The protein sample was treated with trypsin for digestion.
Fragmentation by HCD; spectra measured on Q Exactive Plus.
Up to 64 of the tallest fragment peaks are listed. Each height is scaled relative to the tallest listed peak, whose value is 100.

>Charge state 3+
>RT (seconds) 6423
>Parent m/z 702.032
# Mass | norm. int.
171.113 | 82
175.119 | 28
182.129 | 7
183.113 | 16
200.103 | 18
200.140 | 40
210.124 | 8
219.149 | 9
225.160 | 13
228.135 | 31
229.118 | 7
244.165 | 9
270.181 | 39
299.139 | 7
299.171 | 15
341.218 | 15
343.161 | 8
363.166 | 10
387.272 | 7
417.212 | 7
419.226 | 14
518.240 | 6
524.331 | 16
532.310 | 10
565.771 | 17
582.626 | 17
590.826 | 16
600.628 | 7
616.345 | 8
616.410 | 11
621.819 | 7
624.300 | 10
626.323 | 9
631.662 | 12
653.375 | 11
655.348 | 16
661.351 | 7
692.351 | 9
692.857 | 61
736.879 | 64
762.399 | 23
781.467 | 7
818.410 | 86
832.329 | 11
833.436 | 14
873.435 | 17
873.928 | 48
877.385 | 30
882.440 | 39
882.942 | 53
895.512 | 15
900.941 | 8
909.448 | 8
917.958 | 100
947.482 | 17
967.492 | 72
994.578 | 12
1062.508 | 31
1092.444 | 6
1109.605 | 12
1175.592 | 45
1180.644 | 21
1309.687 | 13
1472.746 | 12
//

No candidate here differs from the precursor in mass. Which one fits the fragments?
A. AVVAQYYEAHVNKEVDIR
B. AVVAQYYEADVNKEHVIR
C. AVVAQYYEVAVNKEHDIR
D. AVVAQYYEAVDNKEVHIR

B
Counting the matched b and y ions gives 15 for A, 21 for B, 14 for C and 19 for D.

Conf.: 0.99
Annotation: 171.113: b2 | 175.119: y1 | 200.103: int. AQ | 270.181: b3 | 299.171: int. VAQ | 341.218: b4 | 363.166: int. AQY | 387.272: y3 | 524.331: y4 | 590.826: y10^2 | 653.375: y5 | 655.348: y11^2 | 736.879: y12^2 | 781.467: y6 | 818.410: y13^2 | 873.435: y14-H2O^2 | 873.928: y14-NH3^2 | 882.440: y14^2 | 882.942: y14^2 iso1 | 895.512: y7 | 909.448: y15-NH3^2 | 917.958: y15^2 | 967.492: y16^2 | 994.578: y8 | 1109.605: y9 | 1180.644: y10 | 1309.687: y11 | 1472.746: y12